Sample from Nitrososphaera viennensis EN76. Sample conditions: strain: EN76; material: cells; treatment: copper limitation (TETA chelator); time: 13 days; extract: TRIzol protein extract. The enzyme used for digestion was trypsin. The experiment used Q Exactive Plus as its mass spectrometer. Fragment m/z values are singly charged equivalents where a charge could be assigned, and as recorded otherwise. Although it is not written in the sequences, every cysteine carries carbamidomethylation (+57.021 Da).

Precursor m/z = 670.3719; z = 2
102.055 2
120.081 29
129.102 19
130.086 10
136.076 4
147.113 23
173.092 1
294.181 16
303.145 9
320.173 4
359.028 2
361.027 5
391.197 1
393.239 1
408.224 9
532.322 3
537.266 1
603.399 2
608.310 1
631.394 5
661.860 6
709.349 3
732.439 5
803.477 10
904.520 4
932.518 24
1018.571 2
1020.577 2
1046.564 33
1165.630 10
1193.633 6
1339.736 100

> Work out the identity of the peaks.
precursor (1339.736); b9 (1046.564); immonium F (120.081); b8 (932.518); y1 (147.113); y1-H2O (129.102); y2 (294.181); b7 (803.477); a10 (1165.630); y1-NH3 (130.086); y3 (408.224); b2-NH3 (303.145); b10 (1193.633); precursor-NH3(2+) (661.860); b5 (631.394); b6 (732.439); b2 (320.173); immonium Y (136.076); a8 (904.520); b4 (532.322); y6 (709.349); a5 (603.399); immonium E (102.055); y9 (1020.577); a9 (1018.571); y3-NH3 (391.197); y4 (537.266); b7-H2O(2+) (393.239); TA internal (173.092); y5 (608.310)

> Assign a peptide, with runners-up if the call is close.
YRIVVTAENFK
Match probability: 0.99

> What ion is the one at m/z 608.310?
The m/z 608.310 peak is y5, meaning the last 5 residues (AENFK), charge 1+.